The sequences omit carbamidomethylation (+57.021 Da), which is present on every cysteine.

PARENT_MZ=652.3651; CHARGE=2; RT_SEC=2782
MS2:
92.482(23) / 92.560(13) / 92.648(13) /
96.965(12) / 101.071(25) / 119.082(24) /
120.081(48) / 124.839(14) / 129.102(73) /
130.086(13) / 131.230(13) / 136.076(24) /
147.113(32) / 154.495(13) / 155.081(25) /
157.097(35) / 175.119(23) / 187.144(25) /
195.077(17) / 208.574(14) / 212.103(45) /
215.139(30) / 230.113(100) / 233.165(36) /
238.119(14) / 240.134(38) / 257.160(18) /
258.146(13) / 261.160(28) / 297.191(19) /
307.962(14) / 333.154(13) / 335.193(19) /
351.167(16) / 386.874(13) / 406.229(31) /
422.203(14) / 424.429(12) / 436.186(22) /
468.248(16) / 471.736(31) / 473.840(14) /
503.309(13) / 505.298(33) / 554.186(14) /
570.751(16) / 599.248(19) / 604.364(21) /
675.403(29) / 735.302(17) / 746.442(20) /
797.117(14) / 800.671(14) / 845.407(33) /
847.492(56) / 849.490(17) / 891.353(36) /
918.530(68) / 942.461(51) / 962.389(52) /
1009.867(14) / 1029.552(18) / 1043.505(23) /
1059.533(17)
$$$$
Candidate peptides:
1) GVTQATAAVVASTK - 0.99
Modifications: none; Formula: C55H98N16O20; Calculated mass: 1302.7143 Da; Matched intensity: 32%; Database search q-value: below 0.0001; From protein: Huntingtin-interacting protein 1-related protein (hip1, A0A8C4DZM6); Position in protein: 962-975
Peak labels: 101.071 [imm Q] | 129.102 [a2] | 130.086 [y1-17] | 147.113 [y1] | 157.097 [b2] | 240.134 [b3-18] | 258.146 [b3] | 335.193 [y3] | 406.229 [y4] | 505.298 [y5] | 604.364 [y6] | 675.403 [y7] | 746.442 [y8] | 847.492 [y9] | 918.530 [y10] | 1029.552 [y11-17]
Further peaks fit a co-eluting peptide: GATLAYEYCEK [z=2] - 230.113 [b3] | 436.186 [y3] | 599.248 [y4] | 891.353 [y6] | 962.389 [y7]

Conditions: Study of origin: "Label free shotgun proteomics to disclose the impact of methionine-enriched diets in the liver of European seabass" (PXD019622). The sample was prepared from Dicentrarchus labrax. Experimental condition: material: liver; time: 85 days of feeding. Cleavage enzyme: trypsin. MS used: Q Exactive.